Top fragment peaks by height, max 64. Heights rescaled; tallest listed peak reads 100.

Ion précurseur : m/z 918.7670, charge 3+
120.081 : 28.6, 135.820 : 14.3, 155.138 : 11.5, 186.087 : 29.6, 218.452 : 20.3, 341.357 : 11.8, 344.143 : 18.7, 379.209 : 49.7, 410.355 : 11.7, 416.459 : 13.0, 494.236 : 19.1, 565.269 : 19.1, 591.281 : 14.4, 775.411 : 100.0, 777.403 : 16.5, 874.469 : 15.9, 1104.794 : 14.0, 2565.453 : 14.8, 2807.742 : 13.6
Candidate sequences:
  GQNAEWIVEDFQSGATM[Oxidation]VPLADFGR | 90%
Theoretical neutral mass: 2753.2755 Da
Explained intensity: 64%
Bond coverage: 6 of 24
Source protein: Aspergillopepsin, putaitve (AFUA_7G01200, Q4WAG2)
Protein positions: 204-228
Termini: one end was not made by the enzyme
Order taken from the database: G1-Q2, N3-M17, P19-L20, F23-R25
Peak labels:
120.081  Imm-F
186.087  b2
344.143  internal VED
379.209  y3
494.236  y4
565.269  y5
775.411  y7
874.469  y8

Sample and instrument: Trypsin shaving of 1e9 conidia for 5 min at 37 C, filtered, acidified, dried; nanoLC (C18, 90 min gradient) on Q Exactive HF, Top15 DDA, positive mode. Recorded for this sample: material: conidial surface peptides (trypsin shaving); medium: potato dextrose agar. Protease for the digest: trypsin. The peptides were measured on Q Exactive HF.